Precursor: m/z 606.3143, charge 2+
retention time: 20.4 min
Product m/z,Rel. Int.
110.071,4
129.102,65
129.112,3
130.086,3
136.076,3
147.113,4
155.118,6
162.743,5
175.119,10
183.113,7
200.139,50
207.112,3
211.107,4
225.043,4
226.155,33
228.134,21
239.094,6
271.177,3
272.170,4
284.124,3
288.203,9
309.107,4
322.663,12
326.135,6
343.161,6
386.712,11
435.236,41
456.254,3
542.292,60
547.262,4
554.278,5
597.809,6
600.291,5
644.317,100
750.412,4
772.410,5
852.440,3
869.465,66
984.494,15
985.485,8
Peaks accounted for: 644.32 y5; 869.47 y7; 200.14 a2; 435.24 y7++; 226.16 PK internal; 228.13 b2; 984.49 y8; 322.66 y5++; 386.71 y6++; 175.12 y1; 343.16 b3; 326.14 b3-NH3; 772.41 y6; 272.17 y2; 211.11 b2-NH3; 547.26 y4; 852.44 y7-NH3; 129.11 immonium R
Proposed peptide: NIDPKPC(+71.04)TPR, probability 75%
Measured neutral mass: 1210.614 Da

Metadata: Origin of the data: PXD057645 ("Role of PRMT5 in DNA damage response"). The biological material was derived from Homo sapiens. Proteins were proteolysed with trypsin. Recorded with HCD fragmentation (instrument: Orbitrap Exploris 240).